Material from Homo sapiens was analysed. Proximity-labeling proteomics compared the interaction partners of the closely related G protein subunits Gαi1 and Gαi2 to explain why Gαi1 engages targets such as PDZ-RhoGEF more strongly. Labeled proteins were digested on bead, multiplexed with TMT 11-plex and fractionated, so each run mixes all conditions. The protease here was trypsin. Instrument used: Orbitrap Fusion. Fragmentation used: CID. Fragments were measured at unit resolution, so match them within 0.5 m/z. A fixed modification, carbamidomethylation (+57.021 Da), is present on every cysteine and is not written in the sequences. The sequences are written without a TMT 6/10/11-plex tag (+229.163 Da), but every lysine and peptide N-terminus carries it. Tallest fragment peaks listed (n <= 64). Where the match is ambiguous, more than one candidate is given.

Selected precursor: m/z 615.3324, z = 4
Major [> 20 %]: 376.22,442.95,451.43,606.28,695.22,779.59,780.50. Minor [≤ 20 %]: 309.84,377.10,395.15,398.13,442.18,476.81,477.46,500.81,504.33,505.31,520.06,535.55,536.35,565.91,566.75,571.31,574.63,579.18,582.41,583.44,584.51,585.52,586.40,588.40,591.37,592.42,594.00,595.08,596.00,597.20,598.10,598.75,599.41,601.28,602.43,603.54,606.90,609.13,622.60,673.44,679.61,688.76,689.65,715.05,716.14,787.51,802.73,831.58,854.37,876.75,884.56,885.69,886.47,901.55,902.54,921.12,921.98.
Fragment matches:
* 376.22 = y1+ +K
* 504.33 = y2+ +Q
* 901.55 = y6+
* 451.43 = y6++
* 695.22 = y11++
* 442.95 = b4++
* 679.61 = b9++
* 715.05 = b10++ +A
* 779.59 = b11++ +E
* 885.69 = b13++ +PD
* 921.12 = b14++ +A
* 377.10 = y1+ iso1
* 902.54 = y6+ iso1
Putative IDs: {"AEKPDATADAEPDANQK": "99%"}
Mods: only the fixed ones | Formula: C96[13C]12H175N24[15N]3O37 | Precursor mass error: +2.0 ppm | Intensity explained: 50% | Protein: Msx2-interacting protein (SPEN, Q96T58) | Protein positions: 1774-1790 | Observed mass: 2457.300 Da